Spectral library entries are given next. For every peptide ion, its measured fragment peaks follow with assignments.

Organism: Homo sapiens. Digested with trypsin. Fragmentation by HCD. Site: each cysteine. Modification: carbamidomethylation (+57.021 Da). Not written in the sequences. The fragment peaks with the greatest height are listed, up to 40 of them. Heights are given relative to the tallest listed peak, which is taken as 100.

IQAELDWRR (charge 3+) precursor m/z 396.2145
112.087 5 imm. R-NH3
129.102 3
131.118 14
136.075 8
155.081 11
158.092 2 y1-NH3+
159.092 3 imm. W
166.085 3
173.092 11 AE-CO internal
175.118 44 y1+
182.092 3
183.076 3 AE-H2O internal
201.086 14 AE internal
208.096 8
225.124 10 b2-NH3+
241.633 5
242.126 7
242.149 11 b2+
250.639 9 y3-NH3++
259.153 100 y3++
312.117 6
316.665 3 y4++
326.159 8
343.187 7 WR internal
361.196 13
373.208 18 y5++
437.730 5 y6++
457.267 6
473.246 44 y7++
478.263 3
500.271 15 y3-NH3+
517.299 12 y3+
519.758 6
528.270 17 y8-H2O++
528.765 43 y8-NH3++
537.275 16 y8++
539.246 7
615.297 12 y4-NH3+
728.383 8 y5-NH3+
857.431 3 y6-NH3+
Estimated confidence: 99%